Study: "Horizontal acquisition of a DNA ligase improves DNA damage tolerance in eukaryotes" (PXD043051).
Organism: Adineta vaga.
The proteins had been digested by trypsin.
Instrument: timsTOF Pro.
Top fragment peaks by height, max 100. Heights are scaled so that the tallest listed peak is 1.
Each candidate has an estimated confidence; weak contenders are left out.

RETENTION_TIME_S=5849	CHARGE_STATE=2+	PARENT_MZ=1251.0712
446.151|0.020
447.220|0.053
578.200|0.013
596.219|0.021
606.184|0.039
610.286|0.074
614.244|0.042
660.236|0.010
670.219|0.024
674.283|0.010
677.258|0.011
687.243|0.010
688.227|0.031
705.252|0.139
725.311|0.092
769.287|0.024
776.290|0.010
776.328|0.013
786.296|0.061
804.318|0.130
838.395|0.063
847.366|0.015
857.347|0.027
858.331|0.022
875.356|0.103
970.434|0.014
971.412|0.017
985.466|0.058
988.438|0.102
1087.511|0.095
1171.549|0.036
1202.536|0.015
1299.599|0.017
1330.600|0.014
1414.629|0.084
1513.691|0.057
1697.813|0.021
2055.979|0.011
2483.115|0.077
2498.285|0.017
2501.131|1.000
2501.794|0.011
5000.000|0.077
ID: SNDEC[Carbamidomethyl]VVALVDQWFLDYGNEK, probability 0.99
PTMs: carbamidomethylation on C5
Precursor mass error: +2.5 ppm
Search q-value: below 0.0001
Order not shown by the fragments: S1-E4, G18-K21
Matched peaks: 447.220 -> y4, 610.286 -> y5, 725.311 -> y6, 838.395 -> y7, 985.466 -> y8, 1171.549 -> y9, 1299.599 -> y10, 1414.629 -> y11, 1513.691 -> y12, 1697.813 -> y14, 2055.979 -> y17, 446.151 -> b4, 606.184 -> b5, 705.252 -> b6, 804.318 -> b7, 875.356 -> b8, 988.438 -> b9, 1087.511 -> b10, 1202.536 -> b11, 1330.600 -> b12, 687.243 -> b6-H2O, 688.227 -> b6-NH3, 857.347 -> b8-H2O, 858.331 -> b8-NH3, 970.434 -> b9-H2O, 971.412 -> b9-NH3, 677.258 -> a6, 776.328 -> a7, 847.366 -> a8, 2501.131 -> parent